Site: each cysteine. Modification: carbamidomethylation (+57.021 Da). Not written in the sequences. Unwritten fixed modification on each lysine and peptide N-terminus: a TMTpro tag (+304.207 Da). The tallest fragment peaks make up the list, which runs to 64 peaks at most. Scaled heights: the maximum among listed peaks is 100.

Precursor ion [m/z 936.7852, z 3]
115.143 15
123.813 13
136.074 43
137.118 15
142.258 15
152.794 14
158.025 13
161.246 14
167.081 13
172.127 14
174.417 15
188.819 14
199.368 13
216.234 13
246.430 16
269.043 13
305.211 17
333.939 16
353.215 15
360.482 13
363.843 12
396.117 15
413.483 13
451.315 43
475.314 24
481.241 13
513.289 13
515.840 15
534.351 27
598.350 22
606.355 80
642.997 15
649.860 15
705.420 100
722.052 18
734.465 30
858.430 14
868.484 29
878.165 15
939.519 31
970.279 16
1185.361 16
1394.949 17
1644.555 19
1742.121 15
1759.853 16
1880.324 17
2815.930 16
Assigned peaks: 705.42 b(4), 606.36 b(3), 136.07 Y immonium, 451.32 y(1), 939.52 b(6), 868.48 b(5), 534.35 y(2)-CH4SO, 475.31 b(2), 598.35 y(2), 305.21 cleaved tag
What it could be:
1. GLMVYANQVASDM[Oxidation]MVS[Phospho]LM[Oxidation]K (confidence 50%)
2. GLMVYANQVAS[Phospho]DMM[Oxidation]VSLM[Oxidation]K (confidence 20%)
3. GLMVYANQVAS[Phospho]DM[Oxidation]MVSLM[Oxidation]K (confidence 15%)
The site of the modification is ambiguous.
From protein: A-kinase anchor protein 4 (AKAP4, Q5JQC9); Residues: 332-350; Observed mass: 2807.334 Da

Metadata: organism=Homo sapiens. The proteins underwent trypsin digestion. Data were collected with HCD fragmentation on Q Exactive.